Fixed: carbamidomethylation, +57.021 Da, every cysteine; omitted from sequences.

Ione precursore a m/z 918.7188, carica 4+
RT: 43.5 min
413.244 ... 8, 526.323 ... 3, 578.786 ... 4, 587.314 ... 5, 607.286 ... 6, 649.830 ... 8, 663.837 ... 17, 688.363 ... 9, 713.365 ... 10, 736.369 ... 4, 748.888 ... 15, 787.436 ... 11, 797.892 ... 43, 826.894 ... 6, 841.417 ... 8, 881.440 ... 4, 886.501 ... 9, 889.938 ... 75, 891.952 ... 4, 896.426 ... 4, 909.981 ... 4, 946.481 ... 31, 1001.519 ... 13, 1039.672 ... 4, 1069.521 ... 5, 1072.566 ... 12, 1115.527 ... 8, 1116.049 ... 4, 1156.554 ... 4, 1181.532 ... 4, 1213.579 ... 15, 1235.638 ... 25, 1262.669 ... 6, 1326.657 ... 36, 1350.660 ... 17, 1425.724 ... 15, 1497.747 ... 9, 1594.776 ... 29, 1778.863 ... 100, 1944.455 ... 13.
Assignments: 587.314 y5, 688.363 y6, 787.436 y7, 886.501 y8, 1001.519 y9, 1072.566 y10, 1235.638 y11, 1350.660 y12, 1497.747 y13, 1594.776 y14, 797.892 y14(2+), 1778.863 y16, 889.938 y16(2+), 946.481 y17(2+), 1069.521 b10, 1156.554 b11, 578.786 b11(2+), 1213.579 b12, 607.286 b12(2+), 1326.657 b13, 663.837 b13(2+), 1425.724 b14, 713.365 b14(2+), 748.888 b15(2+), 841.417 b17(2+)
Suggested sequence: AVMLADM[Oxidation]AHISGLVAANVIPSPFDYADVVTTTTHK, toss-up, 60%; AVM[Oxidation]LADMAHISGLVAANVIPSPFDYADVVTTTTHK, toss-up, 40%
Same sequence; the site is what is uncertain.

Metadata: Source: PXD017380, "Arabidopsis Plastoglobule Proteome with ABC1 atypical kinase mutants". The sample material stems from Arabidopsis thaliana. The study asks how loss of ABC1 atypical kinases changes the protein composition of chloroplast plastoglobules and thylakoids in Arabidopsis. Wild type and null mutants abc1k1, abc1k3 and abc1k6 were grown on soil, and plastoglobule and thylakoid proteins were separated on two gels (biological replicates). Each lane was cut into gel slices and analysed by label-free LC-MS/MS. Digest: trypsin. Instrument used: Q Exactive.